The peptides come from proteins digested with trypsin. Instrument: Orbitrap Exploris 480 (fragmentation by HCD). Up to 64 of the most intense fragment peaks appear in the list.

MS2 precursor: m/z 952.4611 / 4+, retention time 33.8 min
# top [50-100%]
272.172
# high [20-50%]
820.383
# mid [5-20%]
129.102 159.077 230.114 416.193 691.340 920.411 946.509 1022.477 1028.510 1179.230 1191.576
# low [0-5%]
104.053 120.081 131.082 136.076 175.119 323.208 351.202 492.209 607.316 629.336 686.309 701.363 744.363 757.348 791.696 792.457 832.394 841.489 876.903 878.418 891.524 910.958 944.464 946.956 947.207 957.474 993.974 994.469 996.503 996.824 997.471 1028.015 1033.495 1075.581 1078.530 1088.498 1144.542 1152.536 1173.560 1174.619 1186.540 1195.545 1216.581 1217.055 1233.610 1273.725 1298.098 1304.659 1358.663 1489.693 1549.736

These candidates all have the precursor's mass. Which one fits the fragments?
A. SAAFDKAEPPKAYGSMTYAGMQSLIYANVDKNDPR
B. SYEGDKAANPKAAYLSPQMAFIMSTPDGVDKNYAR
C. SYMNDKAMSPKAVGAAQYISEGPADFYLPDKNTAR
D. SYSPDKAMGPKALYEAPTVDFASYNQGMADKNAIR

Best fit: A

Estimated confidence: 99%
Explained peaks: y1 175.119, y2 272.172, y5 629.336, y6 744.363, y8 957.474, y9 1028.510, y10 1191.576, y11 1304.659, y16++ 910.958, y19++ 1078.530, b2 159.077, b3 230.114, b5 492.209, b7 691.340, b8 820.383, b12++ 607.316, b19++ 993.974, b20++ 1022.477, b23++ 1195.545, b33+++ 1179.230, y10-H2O 1173.560, y28-H2O++ 1549.736, b10-NH3 997.471, b13-H2O 1358.663, b23-H2O++ 1186.540, a2 131.082, int PPK 323.208, M immonium 104.053, F immonium 120.081, Y immonium 136.076, b19++ M+1 994.469